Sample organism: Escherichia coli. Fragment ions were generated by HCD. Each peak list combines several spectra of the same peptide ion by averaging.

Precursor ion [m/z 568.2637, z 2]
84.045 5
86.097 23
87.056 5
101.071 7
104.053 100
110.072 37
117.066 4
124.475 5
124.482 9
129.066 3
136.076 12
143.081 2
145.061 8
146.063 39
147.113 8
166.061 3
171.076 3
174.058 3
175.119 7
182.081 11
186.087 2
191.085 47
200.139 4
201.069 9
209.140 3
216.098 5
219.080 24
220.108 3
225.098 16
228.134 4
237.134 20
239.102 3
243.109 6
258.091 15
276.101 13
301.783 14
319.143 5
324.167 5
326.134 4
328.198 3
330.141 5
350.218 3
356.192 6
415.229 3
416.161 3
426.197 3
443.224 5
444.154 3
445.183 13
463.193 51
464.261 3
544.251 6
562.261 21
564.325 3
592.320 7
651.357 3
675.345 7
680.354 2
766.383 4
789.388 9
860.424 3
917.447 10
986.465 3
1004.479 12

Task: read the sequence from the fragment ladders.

Neutral mass 1134.513 Da (precursor m/z 568.2637, 2+).

y series read C-terminus first; origin at water plus a proton (19.018):
y1 182.081: +163.063 = Y
y2 239.102: +57.021 = G
y3 326.134: +87.032 = S
y4 463.193: +137.059 = H
y5 562.261: +99.068 = V
y6 675.345: +113.084 = L/I
y7 789.388: +114.043 = N
y8 860.424: +71.036 = A
y9 917.447: +57.023 = G
y10 1004.479: +87.032 = S
MH+ - last y ion: 131.04 = M

With a proton (1.007) as the starting point, the b ladder from the N-terminus reads:
b2 219.080: +218.073 = possibly A + M(+15.99), or M + S
b3 276.101: +57.021 = G

The peptide MSGANIVHSGY is the match, with a theoretical mass of 1134.513 Da. The ladders do not distinguish L from I.

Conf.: firm
Marked peaks: y(1) 182.081, y(2) 239.102, y(3) 326.134, y(4) 463.193, y(5) 562.261, y(6) 675.345, y(7) 789.388, y(8) 860.424, y(9) 917.447, y(10) 1004.479, b(2) 219.080, b(3) 276.101, y(4)-H2O 445.183, y(5)-H2O 544.251, y(10)-H2O 986.465, b(2)-H2O 201.069, b(3)-H2O 258.091, b(5)-NH3 444.154, a(2) 191.085, int. GA-CO 101.071, int. SG-CO 117.066, int. GA 129.066, int. SG 145.061, int. AN 186.087, int. NI-CO 200.139, int. VH-CO 209.140, int. SGA 216.098, int. HS 225.098, int. NI 228.134, int. VH 237.134, int. GAN 243.109, int. VHS 324.167, int. SGAN 330.141, int. IVH 350.218, int. GANI 356.192, int. NIVH 464.261, Imm-L/I 86.097, Imm-N 87.056, Imm-M 104.053, Imm-H 110.072, Imm-Y 136.076